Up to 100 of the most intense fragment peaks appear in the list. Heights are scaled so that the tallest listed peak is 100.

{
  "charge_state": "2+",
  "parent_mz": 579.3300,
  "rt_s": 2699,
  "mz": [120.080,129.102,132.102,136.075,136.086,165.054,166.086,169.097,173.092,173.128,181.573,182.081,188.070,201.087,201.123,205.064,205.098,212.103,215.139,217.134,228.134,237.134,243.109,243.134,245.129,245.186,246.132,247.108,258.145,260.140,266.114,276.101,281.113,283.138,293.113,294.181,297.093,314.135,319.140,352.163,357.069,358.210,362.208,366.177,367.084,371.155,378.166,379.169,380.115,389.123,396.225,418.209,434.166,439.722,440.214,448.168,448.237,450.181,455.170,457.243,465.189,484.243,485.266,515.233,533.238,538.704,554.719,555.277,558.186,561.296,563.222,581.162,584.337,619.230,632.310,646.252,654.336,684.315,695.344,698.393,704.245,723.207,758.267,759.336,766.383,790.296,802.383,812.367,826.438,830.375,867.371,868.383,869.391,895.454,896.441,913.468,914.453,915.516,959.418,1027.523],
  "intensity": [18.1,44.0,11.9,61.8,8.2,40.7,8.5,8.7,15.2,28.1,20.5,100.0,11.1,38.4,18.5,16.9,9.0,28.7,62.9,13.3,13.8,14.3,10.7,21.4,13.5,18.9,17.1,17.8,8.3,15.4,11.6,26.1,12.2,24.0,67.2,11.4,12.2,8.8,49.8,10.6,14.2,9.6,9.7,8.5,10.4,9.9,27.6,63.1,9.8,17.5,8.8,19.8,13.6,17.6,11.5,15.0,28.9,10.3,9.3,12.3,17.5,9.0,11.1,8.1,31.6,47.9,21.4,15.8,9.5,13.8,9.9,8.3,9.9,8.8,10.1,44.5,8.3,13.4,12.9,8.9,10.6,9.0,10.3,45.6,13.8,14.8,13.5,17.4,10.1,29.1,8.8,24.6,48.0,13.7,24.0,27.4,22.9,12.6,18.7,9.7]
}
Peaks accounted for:
- y1, 132.102
- a2, 215.139
- b2, 243.134
- y2, 245.186
- b8-H2O++, 448.237
- b8++, 457.243
- b4, 485.266
- b5, 584.337
- b6, 698.393
- b7, 826.438
- b8-H2O, 895.454
- b8-NH3, 896.441
- b8, 913.468
- y8, 915.516
- y9-NH3, 1027.523
Candidate sequences:
#1 LEKNVNQSLL (prob. 0.90)
Mods: none
Calculated monoisotopic mass: 1156.6452 Da
Mass error: +0.2 ppm
Matched intensity: 14%
Bonds covered: 7 of 9
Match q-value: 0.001
Neutral mass: 1156.645 Da
Order taken from the database: L1-E2, K3-N4

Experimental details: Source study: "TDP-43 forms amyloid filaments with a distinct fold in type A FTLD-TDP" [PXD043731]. This one is from Homo sapiens. Proteolysis was carried out with chymotrypsin. Instrument: Orbitrap Eclipse; fragmentation: HCD.